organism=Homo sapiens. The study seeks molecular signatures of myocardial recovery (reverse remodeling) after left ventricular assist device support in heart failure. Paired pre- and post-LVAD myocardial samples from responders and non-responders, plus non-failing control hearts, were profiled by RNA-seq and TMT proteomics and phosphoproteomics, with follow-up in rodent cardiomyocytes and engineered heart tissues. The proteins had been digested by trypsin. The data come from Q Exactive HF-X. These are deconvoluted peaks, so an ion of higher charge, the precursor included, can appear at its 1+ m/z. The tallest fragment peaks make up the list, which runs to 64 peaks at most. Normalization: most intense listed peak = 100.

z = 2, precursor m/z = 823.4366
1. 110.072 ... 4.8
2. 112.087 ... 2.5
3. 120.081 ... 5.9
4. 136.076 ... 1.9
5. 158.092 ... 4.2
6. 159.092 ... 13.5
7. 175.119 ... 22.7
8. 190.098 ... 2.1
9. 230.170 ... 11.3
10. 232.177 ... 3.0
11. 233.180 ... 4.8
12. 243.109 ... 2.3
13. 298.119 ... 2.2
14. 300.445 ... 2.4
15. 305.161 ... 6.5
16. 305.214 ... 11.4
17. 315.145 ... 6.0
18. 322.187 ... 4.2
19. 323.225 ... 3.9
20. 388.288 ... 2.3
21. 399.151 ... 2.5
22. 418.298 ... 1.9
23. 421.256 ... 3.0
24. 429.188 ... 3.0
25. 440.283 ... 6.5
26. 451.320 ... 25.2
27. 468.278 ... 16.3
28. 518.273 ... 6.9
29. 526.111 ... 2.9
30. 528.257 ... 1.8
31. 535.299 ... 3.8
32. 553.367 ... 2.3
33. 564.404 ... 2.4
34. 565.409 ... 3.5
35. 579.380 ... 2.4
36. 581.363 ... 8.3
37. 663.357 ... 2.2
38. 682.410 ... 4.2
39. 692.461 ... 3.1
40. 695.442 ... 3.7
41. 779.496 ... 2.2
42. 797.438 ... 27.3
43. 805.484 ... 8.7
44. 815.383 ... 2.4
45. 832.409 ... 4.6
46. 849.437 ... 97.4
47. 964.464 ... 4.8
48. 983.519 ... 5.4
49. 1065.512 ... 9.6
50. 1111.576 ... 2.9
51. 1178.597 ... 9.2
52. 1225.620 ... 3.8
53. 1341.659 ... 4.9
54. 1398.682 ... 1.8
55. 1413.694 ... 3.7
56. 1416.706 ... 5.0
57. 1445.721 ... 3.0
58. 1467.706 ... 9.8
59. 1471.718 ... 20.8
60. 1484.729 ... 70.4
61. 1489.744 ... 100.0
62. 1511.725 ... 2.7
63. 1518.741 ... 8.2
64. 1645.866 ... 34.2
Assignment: (tmtpro)-YITDWQNVFR
Probability: 0.99
PTMs: a TMTpro tag on the N-terminus
Backbone bonds with an ion: 9 of 9
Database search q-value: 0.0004
Explained peaks:
imm. R-NH3	112.087
imm. F	120.081
imm. Y	136.076
y1-NH3	158.092
imm. W	159.092
y1	175.119
int(QN)	243.109
y2-NH3	305.161
cleaved tag	305.214
int(WQ)	315.145
y2	322.187
y3	421.256
int(WQN)	429.188
a1	440.283
b1	468.278
y4-NH3	518.273
int(WQNV)	528.257
y4	535.299
a2	553.367
b2	581.363
y5	663.357
b3	682.410
b4	797.438
y6-NH3	832.409
y6	849.437
y7	964.464
b5	983.519
y8	1065.512
b6	1111.576
y9	1178.597
b7	1225.620
precursor	1645.866